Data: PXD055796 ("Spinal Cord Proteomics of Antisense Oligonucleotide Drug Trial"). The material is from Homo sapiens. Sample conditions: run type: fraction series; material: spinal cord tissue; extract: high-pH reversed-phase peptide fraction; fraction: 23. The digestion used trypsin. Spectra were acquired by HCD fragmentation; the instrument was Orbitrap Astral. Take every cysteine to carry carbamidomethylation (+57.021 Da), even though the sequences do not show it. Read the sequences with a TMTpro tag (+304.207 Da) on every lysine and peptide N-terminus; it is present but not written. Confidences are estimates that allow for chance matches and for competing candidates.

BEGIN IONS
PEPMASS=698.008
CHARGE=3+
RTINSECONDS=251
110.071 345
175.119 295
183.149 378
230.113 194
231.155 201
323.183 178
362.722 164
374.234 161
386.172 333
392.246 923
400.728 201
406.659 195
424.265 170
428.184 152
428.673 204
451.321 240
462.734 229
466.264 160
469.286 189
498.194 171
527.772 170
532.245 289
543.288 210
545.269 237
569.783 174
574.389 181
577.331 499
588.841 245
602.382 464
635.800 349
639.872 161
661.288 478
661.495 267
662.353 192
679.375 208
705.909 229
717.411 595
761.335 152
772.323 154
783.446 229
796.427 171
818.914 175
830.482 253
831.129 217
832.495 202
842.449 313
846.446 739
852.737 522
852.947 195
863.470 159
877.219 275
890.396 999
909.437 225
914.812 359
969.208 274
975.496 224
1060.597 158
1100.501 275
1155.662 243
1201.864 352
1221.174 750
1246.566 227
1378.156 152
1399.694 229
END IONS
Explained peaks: 175.119 -> y1, 532.245 -> y4, 661.288 -> y5, 890.396 -> y7, 1246.566 -> y10, 392.246 -> b1, 602.382 -> b3, 717.411 -> b4, 846.446 -> b5, 975.496 -> b6, 772.323 -> y6-NH3, 386.172 -> y6-H2O++, 1100.501 -> y9-NH3, 574.389 -> a3
Putative IDs:
#1 SPLDEENLTQENQDR [high, 99%]
PTMs: only the fixed ones
Molecular formula: C79[13C]7H139N23[15N]2O35
Monoisotopic mass: 2091.0041 Da
Matched intensity: 34%
Bond coverage: 9 of 14
Species: Homo sapiens
Stretches of unproven order: P2-L3, N7-L8, T9-Q10, N12-D14